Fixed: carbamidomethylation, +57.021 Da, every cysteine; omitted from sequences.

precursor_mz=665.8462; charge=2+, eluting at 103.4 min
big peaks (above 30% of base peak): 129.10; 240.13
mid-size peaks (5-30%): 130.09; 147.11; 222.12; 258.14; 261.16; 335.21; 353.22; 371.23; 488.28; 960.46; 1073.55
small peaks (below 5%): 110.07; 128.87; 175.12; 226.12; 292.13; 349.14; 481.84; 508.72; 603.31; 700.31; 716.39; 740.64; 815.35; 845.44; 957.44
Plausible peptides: {"EKLDELDNLNK": "almost certain, 99%"}
Chemical formula: C56H95N15O22
Calculated monoisotopic mass: 1329.6776 Da
Share of listed intensity explained: 85%
Measured neutral mass: 1329.678 Da
Identified fragments: 129.10 = y1-H2O | 130.09 = y1-NH3 | 147.11 = y1 | 240.13 = b2-H2O | 258.14 = b2 | 261.16 = y2 | 353.22 = b3-H2O | 371.23 = b3 | 488.28 = y4 | 603.31 = y5 | 716.39 = y6 | 845.44 = y7 | 957.44 = b8 | 960.46 = y8 | 1073.55 = y9

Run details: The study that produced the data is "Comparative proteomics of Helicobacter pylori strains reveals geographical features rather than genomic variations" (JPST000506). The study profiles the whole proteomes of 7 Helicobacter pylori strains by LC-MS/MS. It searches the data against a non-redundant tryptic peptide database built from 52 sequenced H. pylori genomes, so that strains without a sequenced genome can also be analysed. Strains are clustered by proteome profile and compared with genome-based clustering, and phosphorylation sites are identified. Sample details: organism: Helicobacter pylori. The digestion used trypsin.